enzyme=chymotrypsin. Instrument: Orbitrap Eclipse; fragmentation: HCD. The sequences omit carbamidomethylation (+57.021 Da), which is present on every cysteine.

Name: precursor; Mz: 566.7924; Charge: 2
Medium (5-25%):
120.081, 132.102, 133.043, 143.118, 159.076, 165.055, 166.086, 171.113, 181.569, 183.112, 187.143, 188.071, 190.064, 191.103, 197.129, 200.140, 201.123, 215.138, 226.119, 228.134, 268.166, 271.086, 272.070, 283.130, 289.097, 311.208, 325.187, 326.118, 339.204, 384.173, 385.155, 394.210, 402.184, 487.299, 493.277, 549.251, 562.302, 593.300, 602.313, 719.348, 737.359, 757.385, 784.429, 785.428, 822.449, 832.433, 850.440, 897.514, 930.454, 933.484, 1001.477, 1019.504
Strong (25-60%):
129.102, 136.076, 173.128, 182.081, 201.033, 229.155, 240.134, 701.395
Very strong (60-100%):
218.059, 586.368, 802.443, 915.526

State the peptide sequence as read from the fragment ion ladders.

Neutral precursor mass: 1131.570 Da, from m/z 566.7924 at charge 2+.

From a start of water plus a proton (19.018), the y ions read from the C-terminal end:
y1 132.102: +113.084 = L/I
y? 487.299: +355.197 = an unassigned stretch
y? 586.368: +99.069 = V
y? 701.395: +115.027 = D
y? 802.443: +101.048 = T
y? 915.526: +113.083 = L/I
From the end of the y ladder to the whole peptide (MH+): 217.05 = a gap that fits C(+57.02) + G (order open)

b series, read from the N-terminus, beginning at a proton (1.007):
b2 218.059: +217.052 = a gap that fits C(+57.02) + G (order open)
b? 930.454: +712.395 = an unassigned stretch
b? 1001.477: +71.023 = A
Step from the final b ion to the whole peptide (MH+ - H2O): 113.09 = L/I

Given the precursor mass, the b ion at 930.454 and the y ion at 487.299 break bonds that are 284.17 apart: a gap that fits Q + R (order open)

Together the steps give [gap 217.052]LTDV[gap 284.17]AL, with each open stretch written as its mass. Leu and Ile weigh the same, so both are written L.

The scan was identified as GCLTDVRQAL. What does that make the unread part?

GC(cam) weighs 217.052, for the gap of 217.052.
RQ weighs 284.160, for the gap of 284.17.
Total: 1131.571 Da calculated, 1131.570 Da from the precursor.

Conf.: 0.99
Identified fragments: {"132.10": "y1", "487.30": "y4", "586.37": "y5", "701.40": "y6", "802.44": "y7", "915.53": "y8", "218.06": "b2", "930.45": "b8", "1001.48": "b9", "784.43": "y7-H2O", "897.51": "y8-H2O", "190.06": "a2", "133.04": "imm(C(cam))"}